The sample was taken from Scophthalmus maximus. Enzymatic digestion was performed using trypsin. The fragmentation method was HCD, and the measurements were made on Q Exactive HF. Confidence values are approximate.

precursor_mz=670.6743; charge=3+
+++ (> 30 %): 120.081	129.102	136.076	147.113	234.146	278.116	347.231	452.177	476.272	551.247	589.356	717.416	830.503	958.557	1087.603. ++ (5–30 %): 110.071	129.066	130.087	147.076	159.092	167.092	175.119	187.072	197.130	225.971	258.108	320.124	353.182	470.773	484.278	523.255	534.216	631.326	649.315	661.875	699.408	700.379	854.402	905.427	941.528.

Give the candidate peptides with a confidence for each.
* SSYNVGESVEQIQLEISK	99%

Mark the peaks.
y1-H2O = 129.102, y1-NH3 = 130.087, immonium Y = 136.076, a2 = 147.076, y1 = 147.113, int GE = 187.072, y2 = 234.146, int EQ = 258.108, int YN = 278.116, b3-H2O = 320.124, y3 = 347.231, b4 = 452.177, y8-H2O++ = 470.773, y4 = 476.272, int IQLE = 484.278, a5 = 523.255, b5-NH3 = 534.216, b5 = 551.247, y5 = 589.356, y6-H2O = 699.408, y6 = 717.416, y7 = 830.503, y8-NH3 = 941.528, y8 = 958.557, y9 = 1087.603

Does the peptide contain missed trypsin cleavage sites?
The peptide contains none.